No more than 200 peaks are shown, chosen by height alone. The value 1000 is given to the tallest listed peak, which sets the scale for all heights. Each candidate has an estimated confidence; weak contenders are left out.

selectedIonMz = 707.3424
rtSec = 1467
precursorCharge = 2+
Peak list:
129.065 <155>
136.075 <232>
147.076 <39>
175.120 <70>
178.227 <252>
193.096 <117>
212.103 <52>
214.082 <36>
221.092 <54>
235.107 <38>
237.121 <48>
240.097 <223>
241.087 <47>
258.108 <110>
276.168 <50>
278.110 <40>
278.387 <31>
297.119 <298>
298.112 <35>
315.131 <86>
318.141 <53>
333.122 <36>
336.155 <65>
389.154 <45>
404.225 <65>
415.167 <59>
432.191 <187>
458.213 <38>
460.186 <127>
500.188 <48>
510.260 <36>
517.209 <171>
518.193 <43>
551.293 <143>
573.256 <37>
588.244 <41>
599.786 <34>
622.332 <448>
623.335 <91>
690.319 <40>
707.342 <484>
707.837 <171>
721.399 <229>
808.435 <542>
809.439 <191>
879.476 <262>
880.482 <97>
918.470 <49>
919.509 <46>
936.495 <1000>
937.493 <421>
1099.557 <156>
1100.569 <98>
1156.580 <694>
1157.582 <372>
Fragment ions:
- 175.120: y1
- 276.168: y2
- 404.225: y3
- 551.293: y4
- 622.332: y5
- 721.399: y6
- 808.435: y7
- 879.476: y8
- 936.495: y9
- 1099.557: y10
- 1156.580: y11
- 258.108: b2
- 315.131: b3
- 918.470: y9-H2O
- 240.097: b2-H2O
- 241.087: b2-NH3
- 297.119: b3-H2O
- 460.186: b4-H2O
- 517.209: b5-H2O
- 518.193: b5-NH3
- 588.244: b6-H2O
- 707.342: p++
- 129.065: GA internal
- 193.096: GY-CO internal
- 221.092: GY internal
- 136.075: imm Y
- 623.335: y5 isotope
- 809.439: y7 isotope
- 880.482: y8 isotope
- 937.493: y9 isotope
- 1100.569: y10 isotope
- 1157.582: y11 isotope
Candidate sequences:
1. EQGYGASVAFQTR: 99%
PTMs: none
Chemical formula: C61H92N18O21
Calculated monoisotopic mass: 1412.6684 Da
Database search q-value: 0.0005

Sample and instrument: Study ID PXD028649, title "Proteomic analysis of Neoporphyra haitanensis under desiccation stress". The sample was sourced from Pyropia haitanensis. Conditions of this sample: material: thalli; treatment: desiccation to 5% relative water content. Digest: trypsin. Instrument used: Orbitrap Fusion Lumos. Fragmentation used: HCD.